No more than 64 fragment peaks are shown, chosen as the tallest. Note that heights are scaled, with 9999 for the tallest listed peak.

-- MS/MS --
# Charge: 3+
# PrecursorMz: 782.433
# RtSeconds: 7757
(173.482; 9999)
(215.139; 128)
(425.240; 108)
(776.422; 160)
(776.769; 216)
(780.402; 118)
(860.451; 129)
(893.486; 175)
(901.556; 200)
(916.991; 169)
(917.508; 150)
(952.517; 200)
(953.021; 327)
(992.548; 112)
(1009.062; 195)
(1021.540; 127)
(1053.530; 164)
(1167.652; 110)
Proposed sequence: QSILAIQNEVEKVIQSYNIR
Est. probability: 90%
Modified residues: none
Explained intensity: 15%
Bonds covered: 7 of 19
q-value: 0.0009
Source protein: Actinin alpha 2 (ACTN2, A0A8D1QD64)
Protein positions: 573-592
Taxon: Sus scrofa
Stretches of unproven order: Q1-I3, Q7-K12, Q15-R20
Interpreted peaks: b4-NH3 = 425.240; prec-H2O+++ = 776.422; prec-NH3+++ = 776.769; y6 = 780.402; y14++ = 860.451; y7 = 893.486; y15++ = 916.991; y16++ = 952.517; y16++ isotope = 953.021; y8 = 992.548; y17++ = 1009.062

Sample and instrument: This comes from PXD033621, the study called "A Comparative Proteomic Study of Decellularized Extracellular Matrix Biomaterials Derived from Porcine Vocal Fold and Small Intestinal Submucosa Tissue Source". Organism(s): Sus scrofa. Proteins were proteolysed with trypsin. Acquisition was done on Orbitrap Fusion.